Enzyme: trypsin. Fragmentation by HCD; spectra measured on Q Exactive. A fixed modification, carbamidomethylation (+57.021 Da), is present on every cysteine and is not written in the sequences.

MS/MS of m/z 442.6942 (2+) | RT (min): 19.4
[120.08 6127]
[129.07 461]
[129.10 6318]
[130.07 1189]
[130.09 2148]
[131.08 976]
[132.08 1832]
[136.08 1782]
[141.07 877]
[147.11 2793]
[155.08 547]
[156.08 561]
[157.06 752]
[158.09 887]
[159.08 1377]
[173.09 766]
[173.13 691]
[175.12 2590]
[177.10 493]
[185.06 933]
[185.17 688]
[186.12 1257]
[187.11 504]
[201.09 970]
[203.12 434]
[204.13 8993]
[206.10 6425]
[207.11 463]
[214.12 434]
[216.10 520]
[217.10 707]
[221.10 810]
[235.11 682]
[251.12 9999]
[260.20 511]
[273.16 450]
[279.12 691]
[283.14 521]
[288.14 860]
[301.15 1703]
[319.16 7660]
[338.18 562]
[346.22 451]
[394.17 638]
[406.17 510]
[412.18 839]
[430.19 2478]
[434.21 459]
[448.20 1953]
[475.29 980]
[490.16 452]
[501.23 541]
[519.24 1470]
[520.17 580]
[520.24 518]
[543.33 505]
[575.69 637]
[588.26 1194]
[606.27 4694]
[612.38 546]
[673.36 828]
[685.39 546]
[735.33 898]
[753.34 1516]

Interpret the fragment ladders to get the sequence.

The precursor ion at m/z 442.6942 carries charge 2+, so its neutral mass is 883.374 Da.

With water plus a proton (19.018) as the starting point, the y ladder from the C-terminus reads:
y1 147.11: +128.09 = K
y2 204.13: +57.02 = G
y3 319.16: +115.03 = perhaps D
y4 448.20: +129.04 = E
y5 519.24: +71.04 = A
y6 606.27: +87.03 = S
y7 753.34: +147.07 = F
Remainder from the last y ion to MH+: 131.04 = M

So far the sequence reads MFSAE<gap 115.03>GK, with masses in place of the unread parts.

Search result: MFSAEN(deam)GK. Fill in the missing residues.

N(deam) accounts for the 115.03 gap (calc. 115.027).
Calculated mass 883.375 Da; observed 883.374 Da.

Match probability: 0.99
Fragment ions:
147.11,y1
204.13,y2
319.16,y3
448.20,y4
519.24,y5
606.27,y6
753.34,y7
279.12,b2
129.10,y1-H2O
130.09,y1-NH3
186.12,y2-H2O
187.11,y2-NH3
301.15,y3-H2O
430.19,y4-H2O
501.23,y5-H2O
588.26,y6-H2O
735.33,y7-H2O
251.12,a2
131.08,int(SA-CO)
141.07,int(SA-H2O)
159.08,int(SA)
173.09,int(AE-CO)
201.09,int(AE)
207.11,int(FS-CO)
217.10,int(FS-H2O)
235.11,int(FS)
120.08,immonium F